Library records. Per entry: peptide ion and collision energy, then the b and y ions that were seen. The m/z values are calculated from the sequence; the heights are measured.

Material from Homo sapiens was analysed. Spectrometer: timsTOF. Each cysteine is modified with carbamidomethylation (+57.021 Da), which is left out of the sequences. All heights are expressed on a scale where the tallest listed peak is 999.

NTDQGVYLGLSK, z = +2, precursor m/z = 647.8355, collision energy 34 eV
(331.1248, 326) b3
(347.2289, 459) y3
(404.2504, 340) y4
(459.1834, 451) b4
(516.2049, 348) b5
(517.3344, 67) y5
(615.2733, 252) b6
(680.3978, 999) y6
(778.3366, 918) b7
(779.4662, 237) y7
(836.4876, 318) y8
(964.5462, 192) y9
(1079.5731, 755) y10
(1180.6208, 629) y11

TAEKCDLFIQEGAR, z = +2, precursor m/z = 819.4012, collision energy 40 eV
(303.1775, 398) y3
(560.2787, 999) y5
(673.3628, 566) y6
(705.2872, 521) b6
(818.3713, 451) b7
(820.4312, 866) y7
(933.5153, 442) y8
(965.4397, 380) b8
(1048.5422, 407) y9
(1208.5729, 371) y10
(1336.6678, 681) y11

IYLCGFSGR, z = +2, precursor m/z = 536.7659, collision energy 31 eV
(277.1547, 290) b2
(319.1725, 269) y3
(466.2408, 299) y4
(523.2623, 816) y5
(683.2930, 999) y6
(796.3770, 828) y7
(959.4404, 149) y8

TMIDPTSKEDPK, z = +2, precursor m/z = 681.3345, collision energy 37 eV
(233.0954, 833) b2
(461.2065, 756) b4
(488.2351, 538) y4
(659.3069, 897) b6
(746.3389, 346) b7
(804.4098, 999) y7
(1003.4765, 320) b9
(1016.4895, 307) y9
(1129.5735, 410) y10

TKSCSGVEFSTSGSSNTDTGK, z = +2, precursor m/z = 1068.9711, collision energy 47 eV
(305.1819, 762) y3
(420.2089, 749) y4
(477.2126, 999) b4
(720.3345, 131) b7
(809.3635, 855) y8
(1054.4647, 605) y11
(1141.4967, 855) y12
(1288.5652, 118) y13

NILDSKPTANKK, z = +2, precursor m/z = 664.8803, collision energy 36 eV
(341.2183, 490) b3
(456.2453, 376) b4
(543.2773, 193) b5
(561.3355, 465) y5
(658.3882, 999) y6
(786.4832, 257) y7
(869.4727, 193) b8
(873.5153, 223) y8
(988.5422, 237) y9
(1101.6262, 198) y10

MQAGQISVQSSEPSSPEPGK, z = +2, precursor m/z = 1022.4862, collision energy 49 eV
(301.1870, 999) y3
(331.1435, 614) b3
(516.2235, 606) b5
(527.2824, 189) y5
(629.3076, 440) b6
(798.3992, 157) y8
(815.4080, 456) b8
(927.4418, 330) y9
(943.4666, 362) b9
(1014.4738, 566) y10
(1101.5059, 378) y11
(1246.5732, 212) b12

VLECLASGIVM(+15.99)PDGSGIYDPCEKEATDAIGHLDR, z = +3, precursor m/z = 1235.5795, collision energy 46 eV
(502.2330, 768) b4
(597.3104, 417) y5
(615.3171, 779) b5
(710.3944, 736) y6
(856.4070, 758) y15++
(943.4918, 406) b9
(1189.5956, 593) b11
(1197.5858, 779) y11
(1332.0892, 999) y24++
(1381.6234, 746) y25++

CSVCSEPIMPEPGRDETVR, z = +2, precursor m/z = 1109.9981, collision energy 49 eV
(504.2776, 999) y4
(723.2437, 749) b6
(929.4799, 587) y8
(1290.5164, 150) b11
(1496.7526, 137) y13

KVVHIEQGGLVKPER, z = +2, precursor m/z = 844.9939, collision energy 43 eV
(401.2143, 999) y3
(464.2980, 166) b4
(529.3093, 551) y4
(577.3820, 922) b5
(706.4246, 819) b6
(798.4832, 615) y7
(855.5047, 115) y8
(891.5047, 500) b8
(983.5632, 858) y9
(1112.6058, 128) y10
(1225.6899, 615) y11
(1362.7488, 141) y12

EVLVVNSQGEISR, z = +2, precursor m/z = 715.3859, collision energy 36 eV
(262.1510, 596) y2
(342.2024, 344) b3
(375.2350, 202) y3
(441.2708, 101) b4
(504.2776, 312) y4
(561.2991, 92) y5
(776.3897, 46) y7
(890.4326, 999) y8
(989.5010, 302) y9
(1055.5367, 376) b10
(1088.5695, 202) y10